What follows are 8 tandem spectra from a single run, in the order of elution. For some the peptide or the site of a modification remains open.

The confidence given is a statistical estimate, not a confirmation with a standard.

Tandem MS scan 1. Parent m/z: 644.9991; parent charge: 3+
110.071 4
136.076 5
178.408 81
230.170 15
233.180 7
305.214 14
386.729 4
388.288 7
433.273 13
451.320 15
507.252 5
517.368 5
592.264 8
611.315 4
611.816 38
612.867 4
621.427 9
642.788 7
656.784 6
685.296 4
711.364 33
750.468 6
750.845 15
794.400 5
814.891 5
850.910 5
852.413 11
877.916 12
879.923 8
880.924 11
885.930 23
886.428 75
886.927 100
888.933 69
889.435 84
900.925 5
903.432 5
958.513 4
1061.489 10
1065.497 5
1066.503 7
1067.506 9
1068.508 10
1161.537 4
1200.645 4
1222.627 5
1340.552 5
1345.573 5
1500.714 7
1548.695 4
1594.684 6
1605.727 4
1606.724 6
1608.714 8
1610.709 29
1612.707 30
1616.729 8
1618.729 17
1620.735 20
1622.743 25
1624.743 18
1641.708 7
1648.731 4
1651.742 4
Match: (tmtpro)-QYDTYGEEGLK(tmtpro) with a sodium ion in place of a proton (+21.982 Da); the site is not settled
Match confidence: 40%
Assignments:
136.076: Y immonium
305.214: intact tag
433.273: b1
451.320: y1
611.816: y8++
621.427: y3
711.364: b3
750.468: y4
794.400: b4-H2O
958.513: y6
1222.627: y8
1500.714: y10

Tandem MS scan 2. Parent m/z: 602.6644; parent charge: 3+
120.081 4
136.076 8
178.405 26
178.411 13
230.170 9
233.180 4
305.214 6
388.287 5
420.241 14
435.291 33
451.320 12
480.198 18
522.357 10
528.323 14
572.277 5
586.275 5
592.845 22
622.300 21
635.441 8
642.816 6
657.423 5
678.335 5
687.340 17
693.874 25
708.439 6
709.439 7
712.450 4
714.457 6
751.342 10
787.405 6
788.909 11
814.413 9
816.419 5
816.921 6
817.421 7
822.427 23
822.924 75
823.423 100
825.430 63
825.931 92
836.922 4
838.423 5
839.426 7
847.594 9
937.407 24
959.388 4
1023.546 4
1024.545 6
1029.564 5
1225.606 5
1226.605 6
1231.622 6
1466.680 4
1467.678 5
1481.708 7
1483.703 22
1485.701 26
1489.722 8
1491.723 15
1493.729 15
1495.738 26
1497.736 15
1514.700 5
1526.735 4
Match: (tmtpro)-DSDEADLVLAK(tmtpro), carrying a sodium ion in place of a proton (+21.982 Da) at an undetermined site
Match confidence: 90%
Protein's organism: Homo sapiens
Assignments:
305.214: intact tag
420.241: b1
451.320: y1
522.357: y2
528.323: y7++
592.845: y8++
622.300: b3
635.441: y3
693.874: y10++
751.342: b4
847.594: y5
959.388: b6

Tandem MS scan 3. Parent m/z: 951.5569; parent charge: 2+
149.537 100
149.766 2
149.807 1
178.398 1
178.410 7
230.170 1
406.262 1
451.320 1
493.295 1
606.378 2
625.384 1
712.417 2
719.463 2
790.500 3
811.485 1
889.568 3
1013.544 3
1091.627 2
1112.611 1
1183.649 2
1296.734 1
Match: (tmtpro)-TSILAVSDVSSSK(tmtpro)
Match confidence: 99%
Formula: C70[13C]14H146N16[15N]4O28
Protein's organism: Homo sapiens
Assignments:
406.262: b1
451.320: y1
493.295: b2
606.378: b3
625.384: y3
712.417: y4
719.463: b4
790.500: b5
811.485: y5
889.568: b6
1013.544: y7
1091.627: b8
1112.611: y8
1183.649: y9
1296.734: y10

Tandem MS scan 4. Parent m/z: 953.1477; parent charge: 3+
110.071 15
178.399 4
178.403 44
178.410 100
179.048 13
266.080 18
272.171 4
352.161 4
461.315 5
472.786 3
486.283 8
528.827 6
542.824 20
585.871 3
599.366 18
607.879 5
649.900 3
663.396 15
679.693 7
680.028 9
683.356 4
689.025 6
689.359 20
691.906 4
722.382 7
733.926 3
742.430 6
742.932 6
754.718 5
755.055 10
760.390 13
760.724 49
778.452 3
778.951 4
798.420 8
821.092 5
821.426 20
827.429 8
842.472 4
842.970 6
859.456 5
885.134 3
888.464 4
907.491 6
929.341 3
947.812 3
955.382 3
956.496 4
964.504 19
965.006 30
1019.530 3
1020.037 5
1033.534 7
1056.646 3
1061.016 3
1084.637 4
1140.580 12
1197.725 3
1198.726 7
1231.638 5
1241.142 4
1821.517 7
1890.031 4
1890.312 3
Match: (tmtpro)-RPGTSPALLQGTAEEDHVDLSLSC(cam)
Match confidence: 90%
Formula: C114[13C]7H198N32[15N]2O43S
Protein's organism: Homo sapiens
Assignments:
110.071: H immonium
179.048: y1
266.080: y2
352.161: int(DHV)
461.315: b1
486.283: b7++
542.824: b8++
599.366: b9++
663.396: b10++
691.906: b11++
742.430: b12++
742.932: b12++ iso1
842.472: b14++
842.970: b14++ iso1
964.504: b16++
965.006: b16++ iso1
1056.646: a8
1084.637: b8
1197.725: b9

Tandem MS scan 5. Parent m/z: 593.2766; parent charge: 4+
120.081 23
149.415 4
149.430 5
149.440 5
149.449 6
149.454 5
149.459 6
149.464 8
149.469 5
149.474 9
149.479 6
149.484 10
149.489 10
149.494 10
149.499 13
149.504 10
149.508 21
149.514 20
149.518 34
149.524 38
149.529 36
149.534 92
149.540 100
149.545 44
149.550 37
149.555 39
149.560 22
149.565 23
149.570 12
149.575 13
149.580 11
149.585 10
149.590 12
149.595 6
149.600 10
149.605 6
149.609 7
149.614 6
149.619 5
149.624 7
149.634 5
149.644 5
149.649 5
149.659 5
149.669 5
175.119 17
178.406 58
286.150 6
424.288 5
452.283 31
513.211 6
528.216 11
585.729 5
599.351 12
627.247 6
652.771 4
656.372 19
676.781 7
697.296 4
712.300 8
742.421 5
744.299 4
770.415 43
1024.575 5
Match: (tmtpro)-FFGNLAVM(ox)DSPQQIC(cam)ER with a calcium ion in place of two protons (+37.947 Da); the site is not settled
Match confidence: 40%
Assignments:
120.081: F immonium
175.119: y1
286.150: y2-H2O
424.288: a1
452.283: b1
585.729: y9++
599.351: b2
656.372: b3
712.300: y12-CH4SO++
742.421: a4
744.299: y12++
770.415: b4

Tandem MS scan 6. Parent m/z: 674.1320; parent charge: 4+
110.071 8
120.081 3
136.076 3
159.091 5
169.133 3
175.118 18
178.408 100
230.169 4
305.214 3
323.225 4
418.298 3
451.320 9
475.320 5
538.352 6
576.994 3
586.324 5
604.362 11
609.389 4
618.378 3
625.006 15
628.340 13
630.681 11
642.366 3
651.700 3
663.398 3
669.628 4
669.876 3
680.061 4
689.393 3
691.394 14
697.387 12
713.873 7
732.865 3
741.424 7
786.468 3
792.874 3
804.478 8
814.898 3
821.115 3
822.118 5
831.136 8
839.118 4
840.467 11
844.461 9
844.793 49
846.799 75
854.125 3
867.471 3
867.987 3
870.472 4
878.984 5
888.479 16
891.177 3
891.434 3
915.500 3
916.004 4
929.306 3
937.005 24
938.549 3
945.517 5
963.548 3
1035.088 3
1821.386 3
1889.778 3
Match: unassigned

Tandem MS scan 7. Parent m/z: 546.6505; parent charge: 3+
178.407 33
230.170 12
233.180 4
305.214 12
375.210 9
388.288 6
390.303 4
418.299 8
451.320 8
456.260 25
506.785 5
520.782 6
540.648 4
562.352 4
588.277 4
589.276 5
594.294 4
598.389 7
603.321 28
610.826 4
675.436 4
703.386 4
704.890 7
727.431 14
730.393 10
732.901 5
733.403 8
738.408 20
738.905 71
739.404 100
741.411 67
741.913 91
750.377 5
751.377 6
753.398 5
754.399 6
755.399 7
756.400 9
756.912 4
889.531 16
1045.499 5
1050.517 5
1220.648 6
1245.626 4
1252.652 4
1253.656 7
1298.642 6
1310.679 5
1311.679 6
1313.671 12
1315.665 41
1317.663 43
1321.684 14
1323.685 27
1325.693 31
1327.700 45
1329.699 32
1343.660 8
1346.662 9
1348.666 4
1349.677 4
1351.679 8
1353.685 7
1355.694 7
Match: (tmtpro)-LGSLVDEFK(tmtpro) + a sodium ion in place of a proton (+21.982 Da) (site open)
Match confidence: 40%
Assignments:
305.214: intact tag
390.303: a1
418.299: b1
451.320: y1
540.648: precursor-H2O+++
562.352: b3
598.389: y2
610.826: y8++
675.436: b4
727.431: y3
1220.648: y8

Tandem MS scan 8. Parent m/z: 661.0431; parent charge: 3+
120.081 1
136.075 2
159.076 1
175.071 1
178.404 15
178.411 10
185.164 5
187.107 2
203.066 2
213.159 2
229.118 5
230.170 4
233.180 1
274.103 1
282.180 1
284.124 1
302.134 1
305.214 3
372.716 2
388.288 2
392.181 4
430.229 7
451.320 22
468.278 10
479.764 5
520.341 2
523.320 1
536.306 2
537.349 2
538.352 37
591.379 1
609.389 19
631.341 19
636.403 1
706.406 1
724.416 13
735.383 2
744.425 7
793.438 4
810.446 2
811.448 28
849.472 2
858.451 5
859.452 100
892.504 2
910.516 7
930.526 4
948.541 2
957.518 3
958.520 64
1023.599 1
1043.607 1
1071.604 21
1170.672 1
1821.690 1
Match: (tmtpro)-YYLDVLVSDASK(tmtpro)
Match confidence: 99%
Formula: C79[13C]14H147N15[15N]4O27
Protein's organism: Homo sapiens
Assignments:
136.075: Y immonium
159.076: int(AS)
175.071: int(SD-CO)
185.164: int(VL-CO)
187.107: int(VS)
203.066: int(SD)
213.159: int(VL)
229.118: int(LD)
274.103: int(SDA)
284.124: int(VSD-H2O)
302.134: int(VSD)
305.214: intact tag
392.181: int(YLD)
451.320: y1
468.278: b1
520.341: y2-H2O
538.352: y2
591.379: y3-H2O
609.389: y3
631.341: b2
706.406: y4-H2O
724.416: y4
744.425: b3
793.438: y5-H2O
811.448: y5
859.452: b4
892.504: y6-H2O
910.516: y6
930.526: a5
958.520: b5
1023.599: y7
1043.607: a6
1071.604: b6
1170.672: b7

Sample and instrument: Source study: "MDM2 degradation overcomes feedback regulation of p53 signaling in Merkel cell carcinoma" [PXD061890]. The origin of the sample is Homo sapiens. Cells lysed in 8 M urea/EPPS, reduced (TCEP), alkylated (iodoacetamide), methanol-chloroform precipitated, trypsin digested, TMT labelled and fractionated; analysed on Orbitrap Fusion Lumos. Protease: trypsin. MS instrument: Orbitrap Fusion Lumos | fragmentation: HCD.